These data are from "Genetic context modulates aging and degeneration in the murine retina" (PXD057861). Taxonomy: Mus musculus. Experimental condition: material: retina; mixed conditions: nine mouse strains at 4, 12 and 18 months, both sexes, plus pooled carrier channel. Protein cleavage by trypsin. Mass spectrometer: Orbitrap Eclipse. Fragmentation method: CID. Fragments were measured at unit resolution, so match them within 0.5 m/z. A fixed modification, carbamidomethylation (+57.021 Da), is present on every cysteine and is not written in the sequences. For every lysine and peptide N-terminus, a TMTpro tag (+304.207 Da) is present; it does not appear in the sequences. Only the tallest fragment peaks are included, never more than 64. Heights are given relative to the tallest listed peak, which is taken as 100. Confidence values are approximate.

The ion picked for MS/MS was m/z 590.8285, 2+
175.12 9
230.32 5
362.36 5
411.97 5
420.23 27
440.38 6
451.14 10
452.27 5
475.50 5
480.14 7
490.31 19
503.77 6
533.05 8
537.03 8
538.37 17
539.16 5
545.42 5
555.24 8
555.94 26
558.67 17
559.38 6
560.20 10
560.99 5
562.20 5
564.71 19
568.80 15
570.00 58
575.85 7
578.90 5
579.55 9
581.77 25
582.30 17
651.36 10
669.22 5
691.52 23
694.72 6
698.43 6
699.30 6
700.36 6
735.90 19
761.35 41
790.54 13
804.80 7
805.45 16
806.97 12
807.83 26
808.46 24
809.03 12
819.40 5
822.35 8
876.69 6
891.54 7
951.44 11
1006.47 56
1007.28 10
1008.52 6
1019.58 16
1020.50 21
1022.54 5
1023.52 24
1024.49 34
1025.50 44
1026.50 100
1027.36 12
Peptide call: GISEVTDR
Certainty: probable
Lower-ranked matches: n/a
PTMs: only the fixed ones | Explained intensity: 18% | Backbone bonds with an ion: 6 of 7 | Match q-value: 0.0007 | Measured neutral mass: 1179.642 Da
Annotation: y1 175.12, y4 490.31, y7 819.40, b1 362.36, b2 475.50, b4 691.52, b5 790.54, b6 891.54, b7 1006.47, precursor-H2O²⁺ 581.77, b7 13C 1007.28